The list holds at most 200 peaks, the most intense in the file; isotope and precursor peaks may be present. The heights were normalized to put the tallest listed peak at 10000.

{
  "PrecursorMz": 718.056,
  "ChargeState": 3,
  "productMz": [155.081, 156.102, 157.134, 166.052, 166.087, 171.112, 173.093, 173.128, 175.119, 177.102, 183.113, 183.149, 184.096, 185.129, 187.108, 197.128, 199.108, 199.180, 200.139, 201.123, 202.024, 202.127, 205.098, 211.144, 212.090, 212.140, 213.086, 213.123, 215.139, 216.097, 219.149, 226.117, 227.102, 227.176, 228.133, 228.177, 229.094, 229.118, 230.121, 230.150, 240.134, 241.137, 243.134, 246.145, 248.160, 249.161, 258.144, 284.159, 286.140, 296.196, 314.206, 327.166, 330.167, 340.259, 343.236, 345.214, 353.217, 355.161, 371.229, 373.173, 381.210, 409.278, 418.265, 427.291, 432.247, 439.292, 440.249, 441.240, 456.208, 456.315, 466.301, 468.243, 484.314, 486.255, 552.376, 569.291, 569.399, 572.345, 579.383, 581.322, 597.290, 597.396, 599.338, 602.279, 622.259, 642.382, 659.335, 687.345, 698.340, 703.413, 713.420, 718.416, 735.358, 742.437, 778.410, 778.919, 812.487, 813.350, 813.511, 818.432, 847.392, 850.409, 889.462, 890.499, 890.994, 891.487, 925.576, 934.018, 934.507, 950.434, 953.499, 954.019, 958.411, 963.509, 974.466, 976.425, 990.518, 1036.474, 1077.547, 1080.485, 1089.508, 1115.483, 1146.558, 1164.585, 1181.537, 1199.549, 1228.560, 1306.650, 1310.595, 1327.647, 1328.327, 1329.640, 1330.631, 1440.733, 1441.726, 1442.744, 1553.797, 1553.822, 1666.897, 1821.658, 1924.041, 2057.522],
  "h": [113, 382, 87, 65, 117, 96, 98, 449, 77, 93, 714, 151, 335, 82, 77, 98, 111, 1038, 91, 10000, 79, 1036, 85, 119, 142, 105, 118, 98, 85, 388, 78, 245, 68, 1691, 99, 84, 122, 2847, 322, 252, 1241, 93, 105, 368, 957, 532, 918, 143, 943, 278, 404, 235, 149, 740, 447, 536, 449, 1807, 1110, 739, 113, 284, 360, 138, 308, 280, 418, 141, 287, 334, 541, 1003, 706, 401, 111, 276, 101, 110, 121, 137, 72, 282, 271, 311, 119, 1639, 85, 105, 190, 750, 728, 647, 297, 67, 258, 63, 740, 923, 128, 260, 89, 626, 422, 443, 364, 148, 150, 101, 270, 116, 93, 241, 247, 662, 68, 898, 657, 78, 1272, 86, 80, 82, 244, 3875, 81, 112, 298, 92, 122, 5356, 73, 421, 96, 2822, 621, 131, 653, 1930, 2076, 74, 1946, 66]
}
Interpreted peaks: internal TA-H2O (155.08) | internal LG (171.11) | internal TA (173.09) | internal LT-H2O (197.13) | internal LL-CO (199.18) | a2 (201.12) | a2 13C (202.13) | internal LT (215.14) | internal LL (227.18) | internal LL 13C (228.18) | b2 (229.12) | b2 13C (230.12) | y2-H2O (230.15) | y2 (248.16) | a3 (258.14) | b3 (286.14) | internal SLL-H2O (296.20) | internal SLL (314.21) | internal LLL (340.26) | y3-H2O (343.24) | b4-H2O (355.16) | internal LGSL (371.23) | b4 (373.17) | y4 (418.27) | internal SLLL (427.29) | b5-H2O (468.24) | b5 (486.26) | b6-H2O (581.32) | b6 (599.34) | y6 (703.41) | y7 (818.43) | y8 (889.46) | y16^2+ (890.50) | y16^2+ 13C (890.99) | y17^2+ (934.02) | y18-NH3^2+ (954.02) | y9 (990.52) | y10 (1077.55) | y11-H2O (1146.56) | y11 (1164.59) | y12 (1327.65) | y13 (1440.73) | y13 13C (1441.73) | y14 (1553.82) | y15 (1666.90) | y18 (1924.04)
ID: DLGSLLLLYSSTADREGLTK
How sure: 0.99
Mods: none
Intensity explained: 67%
Protein match: Coatomer subunit beta' (BJF96_g3590, A0A2J8CRP9)
Location: 695-714
Taxon: Verticillium dahliae
Precursor neutral mass: 2151.146 Da

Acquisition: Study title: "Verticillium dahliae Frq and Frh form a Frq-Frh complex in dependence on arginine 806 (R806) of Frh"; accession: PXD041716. The sample derives from Verticillium dahliae JR2. The sample: strain: JR2; material: mycelium; medium: simulated xylem medium; time: 2 days; extract: GFP pull-down eluate. The peptides result from digestion with trypsin. The experiment used Q Exactive HF as its mass spectrometer. Fragment peaks have been charge-reduced to 1+ wherever their charge could be determined.